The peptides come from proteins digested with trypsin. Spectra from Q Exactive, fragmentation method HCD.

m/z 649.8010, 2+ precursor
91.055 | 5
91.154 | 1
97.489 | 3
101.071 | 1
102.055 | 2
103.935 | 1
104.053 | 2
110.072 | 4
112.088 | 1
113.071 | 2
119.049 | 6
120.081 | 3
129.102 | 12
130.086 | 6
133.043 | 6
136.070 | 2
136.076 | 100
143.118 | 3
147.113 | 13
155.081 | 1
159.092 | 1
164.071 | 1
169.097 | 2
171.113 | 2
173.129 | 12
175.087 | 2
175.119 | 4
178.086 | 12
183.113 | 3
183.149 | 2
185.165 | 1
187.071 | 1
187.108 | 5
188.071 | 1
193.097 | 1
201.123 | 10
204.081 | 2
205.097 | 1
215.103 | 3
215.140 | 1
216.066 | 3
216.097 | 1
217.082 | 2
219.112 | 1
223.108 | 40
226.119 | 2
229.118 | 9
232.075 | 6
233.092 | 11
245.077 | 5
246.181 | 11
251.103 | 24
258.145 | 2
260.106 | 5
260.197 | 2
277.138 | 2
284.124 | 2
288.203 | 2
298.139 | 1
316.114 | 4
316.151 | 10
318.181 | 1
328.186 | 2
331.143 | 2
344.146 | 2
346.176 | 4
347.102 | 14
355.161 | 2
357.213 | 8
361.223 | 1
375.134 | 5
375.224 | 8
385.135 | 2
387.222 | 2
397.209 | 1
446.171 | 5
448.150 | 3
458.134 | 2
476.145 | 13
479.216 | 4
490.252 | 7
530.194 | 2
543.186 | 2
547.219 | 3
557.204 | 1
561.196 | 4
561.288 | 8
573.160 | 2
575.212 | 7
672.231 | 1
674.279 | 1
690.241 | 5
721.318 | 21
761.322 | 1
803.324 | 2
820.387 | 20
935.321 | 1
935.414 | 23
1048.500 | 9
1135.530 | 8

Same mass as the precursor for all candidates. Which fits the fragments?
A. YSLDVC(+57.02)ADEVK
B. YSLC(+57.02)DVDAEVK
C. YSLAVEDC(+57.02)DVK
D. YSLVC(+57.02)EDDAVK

Answer: A (YSLDVC(+57.02)ADEVK). Totals of matched b and y ions: 12 for A, 8 for B, 6 for C and 6 for D.

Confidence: 99%
Identified fragments: immonium E = 102.06, y(1)-H2O+ = 129.10, y(1)-NH3+ = 130.09, immonium C(cam) = 133.04, immonium Y = 136.08, y(1)+ = 147.11, internal-SL-CO = 173.13, internal-SL-H2O = 183.11, internal-AD = 187.07, internal-DV-CO = 187.11, internal-SL = 201.12, internal-C(+57.02)A-CO = 204.08, internal-DV = 215.10, internal-DE-CO = 217.08, a(2)+ = 223.11, internal-LD = 229.12, internal-C(+57.02)A = 232.08, b(2)-H2O+ = 233.09, internal-DE = 245.08, y(2)+ = 246.18, b(2)+ = 251.10, internal-VC(+57.02) = 260.11, internal-SLD-H2O = 298.14, internal-ADE = 316.11, internal-SLD = 316.15, internal-LDV = 328.19, internal-VC(+57.02)A = 331.14, internal-DEV = 344.15, b(3)-H2O+ = 346.18, internal-C(+57.02)AD = 347.10, y(3)-H2O+ = 357.21, internal-DVC(+57.02) = 375.13, y(3)+ = 375.22, internal-DVC(+57.02)A = 446.17, internal-C(+57.02)ADE = 476.15, b(4)+ = 479.22, y(4)+ = 490.25, y(5)+ = 561.29, y(6)+ = 721.32, y(7)+ = 820.39, y(8)+ = 935.41, y(9)+ = 1048.50, y(10)+ = 1135.53